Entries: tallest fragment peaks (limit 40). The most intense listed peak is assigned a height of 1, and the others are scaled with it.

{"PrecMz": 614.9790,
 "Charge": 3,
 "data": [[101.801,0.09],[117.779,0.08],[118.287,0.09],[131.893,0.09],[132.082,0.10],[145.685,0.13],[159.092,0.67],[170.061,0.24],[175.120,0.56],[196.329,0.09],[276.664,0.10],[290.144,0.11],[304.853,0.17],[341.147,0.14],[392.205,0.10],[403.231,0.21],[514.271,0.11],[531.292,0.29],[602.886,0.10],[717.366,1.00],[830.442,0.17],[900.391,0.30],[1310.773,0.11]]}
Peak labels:
mz,ion
175.12,y1+
290.14,y2+
403.23,y3+
531.29,y4+
717.37,y5+
830.44,y6+
900.39,b8+
514.27,y4-NH3+
341.15,internal PDQ
159.09,W immonium
Interpretation: LPDQESTELIWQIDR - very strong, 99%
Chemical formula: C81H127N21O28
Precursor error: -0.4 ppm
Intensity explained: 71%
Backbone bonds with an ion: 7 of 14
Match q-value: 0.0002
Observed mass: 1841.915 Da
Residues whose order the peaks leave open: L1-E8

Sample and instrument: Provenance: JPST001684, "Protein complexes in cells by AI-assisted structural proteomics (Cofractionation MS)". Sample source (organism): Bacillus subtilis subsp. subtilis str. 168. Conditions of this sample: strain: 168. Proteins were digested with trypsin. The peptides were measured on Q Exactive.